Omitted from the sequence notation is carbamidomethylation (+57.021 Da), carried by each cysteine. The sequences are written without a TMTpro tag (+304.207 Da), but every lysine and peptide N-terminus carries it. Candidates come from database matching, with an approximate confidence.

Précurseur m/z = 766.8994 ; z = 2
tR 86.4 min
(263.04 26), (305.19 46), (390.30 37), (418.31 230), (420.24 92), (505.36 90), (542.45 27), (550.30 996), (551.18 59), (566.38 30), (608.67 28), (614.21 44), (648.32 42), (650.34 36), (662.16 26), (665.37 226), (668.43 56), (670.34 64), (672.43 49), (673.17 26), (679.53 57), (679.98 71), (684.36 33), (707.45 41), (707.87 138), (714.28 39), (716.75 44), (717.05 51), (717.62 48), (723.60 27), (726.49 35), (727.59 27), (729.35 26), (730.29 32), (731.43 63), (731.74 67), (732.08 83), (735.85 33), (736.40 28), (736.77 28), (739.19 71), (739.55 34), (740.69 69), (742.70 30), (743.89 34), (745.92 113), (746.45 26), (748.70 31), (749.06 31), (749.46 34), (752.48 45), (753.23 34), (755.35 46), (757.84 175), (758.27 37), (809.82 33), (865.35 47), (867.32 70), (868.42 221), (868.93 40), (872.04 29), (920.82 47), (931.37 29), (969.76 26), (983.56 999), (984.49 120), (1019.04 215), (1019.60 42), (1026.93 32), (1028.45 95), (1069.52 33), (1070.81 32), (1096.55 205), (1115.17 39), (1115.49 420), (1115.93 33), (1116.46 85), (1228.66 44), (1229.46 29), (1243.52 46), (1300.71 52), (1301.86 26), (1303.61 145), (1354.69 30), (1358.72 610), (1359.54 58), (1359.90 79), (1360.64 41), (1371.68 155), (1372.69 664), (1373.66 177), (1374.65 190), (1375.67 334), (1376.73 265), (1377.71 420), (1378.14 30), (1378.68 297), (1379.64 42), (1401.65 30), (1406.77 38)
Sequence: LSYAEDLFDR
Estimated confidence: confident, 99%
Other possibilities: none
Modified residues: only the fixed ones; Monoisotopic mass: 1531.7843 Da; Cleavages seen: 8 of 9; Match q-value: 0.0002; Protein: Siderophore biosynthesis non-ribosomal peptide synthetase modules, Bacillibactin synthetase component F (KY5_0911, A0A291Q2I1); Location: 1482-1491; Neutral mass: 1531.784 Da
What each peak is:
| m/z | ion |
|---|---|
| 390.30 | a1 |
| 418.31 | b1 |
| 420.24 | y3-NH3 |
| 505.36 | b2 |
| 550.30 | y4 |
| 551.18 | y4 iso1 |
| 648.32 | y5-NH3 |
| 650.34 | b3-H2O |
| 665.37 | y5 |
| 668.43 | b3 |
| 739.55 | b4 |
| 757.84 | parent-H2O(2+) |
| 865.35 | y7 |
| 868.42 | b5 |
| 983.56 | b6 |
| 984.49 | b6 iso1 |
| 1028.45 | y8 |
| 1096.55 | b7 |
| 1115.49 | y9 |
| 1358.72 | b9 |
| 1359.54 | b9 iso1 |

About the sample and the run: Origin (species): Streptomyces formicae. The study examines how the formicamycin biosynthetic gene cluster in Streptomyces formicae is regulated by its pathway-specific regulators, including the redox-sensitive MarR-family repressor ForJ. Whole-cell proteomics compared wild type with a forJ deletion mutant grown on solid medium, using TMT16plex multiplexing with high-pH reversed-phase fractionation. Sample conditions: material: whole-cell biomass; medium: SFM agar; time: 5 days growth. Digestion enzyme: trypsin. MS instrument: Orbitrap Eclipse | fragmentation: CID. Fragment tolerance: 0.5 m/z.